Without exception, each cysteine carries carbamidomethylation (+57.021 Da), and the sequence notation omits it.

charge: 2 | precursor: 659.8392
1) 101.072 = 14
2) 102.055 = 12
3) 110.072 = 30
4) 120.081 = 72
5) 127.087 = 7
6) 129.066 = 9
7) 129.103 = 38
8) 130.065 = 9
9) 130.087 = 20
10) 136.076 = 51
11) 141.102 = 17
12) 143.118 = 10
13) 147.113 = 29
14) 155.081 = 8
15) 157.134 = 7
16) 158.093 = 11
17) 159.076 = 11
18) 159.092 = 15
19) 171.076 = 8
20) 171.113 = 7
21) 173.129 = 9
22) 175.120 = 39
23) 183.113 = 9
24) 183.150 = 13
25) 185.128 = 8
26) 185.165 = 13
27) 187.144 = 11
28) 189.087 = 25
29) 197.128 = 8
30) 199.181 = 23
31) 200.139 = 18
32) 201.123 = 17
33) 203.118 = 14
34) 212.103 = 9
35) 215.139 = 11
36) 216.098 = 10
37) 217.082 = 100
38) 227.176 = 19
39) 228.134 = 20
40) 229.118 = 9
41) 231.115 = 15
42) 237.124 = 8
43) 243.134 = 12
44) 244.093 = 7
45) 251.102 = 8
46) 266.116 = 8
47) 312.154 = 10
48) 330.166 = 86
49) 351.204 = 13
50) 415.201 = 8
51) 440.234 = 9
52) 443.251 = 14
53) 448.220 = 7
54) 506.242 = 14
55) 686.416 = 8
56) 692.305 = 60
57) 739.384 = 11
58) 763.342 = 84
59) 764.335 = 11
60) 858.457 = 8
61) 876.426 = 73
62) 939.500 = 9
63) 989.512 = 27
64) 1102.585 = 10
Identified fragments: none made
Best candidate: no peptide assigned
Observed mass: 1317.664 Da

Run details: The study covers Caenorhabditis elegans and Homo sapiens. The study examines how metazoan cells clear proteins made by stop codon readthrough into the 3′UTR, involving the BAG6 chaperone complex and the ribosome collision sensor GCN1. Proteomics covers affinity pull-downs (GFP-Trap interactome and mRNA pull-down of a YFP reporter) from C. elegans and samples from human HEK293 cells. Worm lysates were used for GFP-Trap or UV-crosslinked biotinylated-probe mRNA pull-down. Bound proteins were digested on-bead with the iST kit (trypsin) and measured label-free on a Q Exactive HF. Protease: trypsin. The instrument in this experiment was Q Exactive HF; ions were fragmented by HCD.